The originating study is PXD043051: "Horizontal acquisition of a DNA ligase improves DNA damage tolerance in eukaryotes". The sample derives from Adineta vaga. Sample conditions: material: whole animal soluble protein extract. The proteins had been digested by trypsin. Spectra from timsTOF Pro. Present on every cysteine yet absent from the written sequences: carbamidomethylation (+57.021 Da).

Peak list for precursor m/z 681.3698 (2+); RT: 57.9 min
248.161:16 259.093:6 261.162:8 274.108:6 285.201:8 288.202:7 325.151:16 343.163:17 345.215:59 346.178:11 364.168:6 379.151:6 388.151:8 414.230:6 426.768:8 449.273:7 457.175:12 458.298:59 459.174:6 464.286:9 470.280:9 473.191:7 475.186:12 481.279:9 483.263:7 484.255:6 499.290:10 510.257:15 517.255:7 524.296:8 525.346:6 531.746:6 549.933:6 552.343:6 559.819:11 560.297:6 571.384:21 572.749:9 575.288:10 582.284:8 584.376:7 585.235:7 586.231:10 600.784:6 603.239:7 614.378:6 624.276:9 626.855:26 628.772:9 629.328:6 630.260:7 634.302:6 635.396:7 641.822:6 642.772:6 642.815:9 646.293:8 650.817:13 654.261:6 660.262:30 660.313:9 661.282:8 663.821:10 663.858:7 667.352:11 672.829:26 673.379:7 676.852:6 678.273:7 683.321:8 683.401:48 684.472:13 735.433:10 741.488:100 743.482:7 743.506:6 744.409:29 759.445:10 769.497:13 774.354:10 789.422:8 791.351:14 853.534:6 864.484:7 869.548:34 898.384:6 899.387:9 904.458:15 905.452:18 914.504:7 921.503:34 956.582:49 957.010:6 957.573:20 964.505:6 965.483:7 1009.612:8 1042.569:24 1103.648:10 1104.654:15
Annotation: 248.161 is y2, 259.093 is b2, 345.215 is y3, 388.151 is b3-H2O, 426.768 is y8-NH3 2+, 458.298 is y4, 470.280 is y9-NH3 2+, 475.186 is b4-H2O, 571.384 is y5, 603.239 is b5-H2O, 660.262 is b6-H2O, 678.273 is b6, 684.472 is y6, 741.488 is y7, 869.548 is y8, 956.582 is y9, 1103.648 is y10
ID: EEFSQGLILPTK [secure, 99%]
Molecular formula: C62H100N14O20
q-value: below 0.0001
Observed mass: 1360.725 Da
Residues whose order the peaks leave open: T11-K12